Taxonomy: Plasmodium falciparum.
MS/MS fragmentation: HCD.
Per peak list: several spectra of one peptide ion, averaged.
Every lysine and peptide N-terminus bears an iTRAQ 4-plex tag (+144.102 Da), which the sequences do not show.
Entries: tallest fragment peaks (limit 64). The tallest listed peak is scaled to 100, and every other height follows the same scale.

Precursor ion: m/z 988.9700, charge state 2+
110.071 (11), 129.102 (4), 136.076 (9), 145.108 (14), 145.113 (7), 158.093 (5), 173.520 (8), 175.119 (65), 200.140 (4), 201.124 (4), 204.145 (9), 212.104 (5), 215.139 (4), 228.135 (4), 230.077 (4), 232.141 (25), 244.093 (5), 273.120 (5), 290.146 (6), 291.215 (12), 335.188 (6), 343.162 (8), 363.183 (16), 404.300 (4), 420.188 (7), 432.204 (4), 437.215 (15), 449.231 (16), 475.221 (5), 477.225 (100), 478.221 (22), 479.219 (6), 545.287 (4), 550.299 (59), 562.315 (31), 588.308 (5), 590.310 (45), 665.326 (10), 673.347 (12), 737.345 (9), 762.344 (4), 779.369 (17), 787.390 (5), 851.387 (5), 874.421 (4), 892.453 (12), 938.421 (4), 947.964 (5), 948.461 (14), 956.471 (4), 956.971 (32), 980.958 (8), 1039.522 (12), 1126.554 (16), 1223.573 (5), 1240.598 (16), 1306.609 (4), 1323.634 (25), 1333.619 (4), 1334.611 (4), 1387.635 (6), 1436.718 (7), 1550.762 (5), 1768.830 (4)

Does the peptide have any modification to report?
Yes, as follows: oxidation on M5.

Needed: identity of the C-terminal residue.
R (arginine).

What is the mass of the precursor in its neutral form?
The m/z less the proton mass (1.00728), all multiplied by 2, is 1975.925 Da.

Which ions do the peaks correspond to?
y1 = 175.119, y2 = 290.146, y3 = 437.215, y4 = 550.299, y5 = 665.326, y6 = 779.369, y7 = 892.453, y8 = 1039.522, y9 = 1126.554, y10 = 1240.598, y11 = 1387.635, b1 = 232.141, b2 = 363.183, b3 = 477.225, b4 = 590.310, b5 = 737.345, b6 = 851.387, b7 = 938.421, y1-NH3 = 158.093, y2-NH3 = 273.120, y3-NH3 = 420.188, y6-NH3 = 762.344, y10-NH3 = 1223.573, y11-CH4SO = 1323.634, y12-CH4SO = 1436.718, y13-CH4SO = 1550.762, b5-CH4SO = 673.347, b6-CH4SO = 787.390, b7-CH4SO = 874.421, a1 = 204.145, a2 = 335.188, a3 = 449.231, a4 = 562.315, parent-CH4SO++ = 956.971, internal NI-CO = 200.140, internal NI = 228.135, internal ND = 230.077, internal IND = 343.162, whole tag = 145.108, b3 iso1 = 478.221, b3 iso2 = 479.219

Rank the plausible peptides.
SMNIM[+15.9949]NSFINDIFDR
Estimated probability: 99%

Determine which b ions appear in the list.
b1, b2, b3, b4, b5, b6 and b7.

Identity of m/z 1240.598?
m/z 1240.598 = y10; the last 10 residues (NSFINDIFDR), charge 1+.

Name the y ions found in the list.
y1, y2, y3, y4, y5, y6, y7, y8, y9, y10 and y11.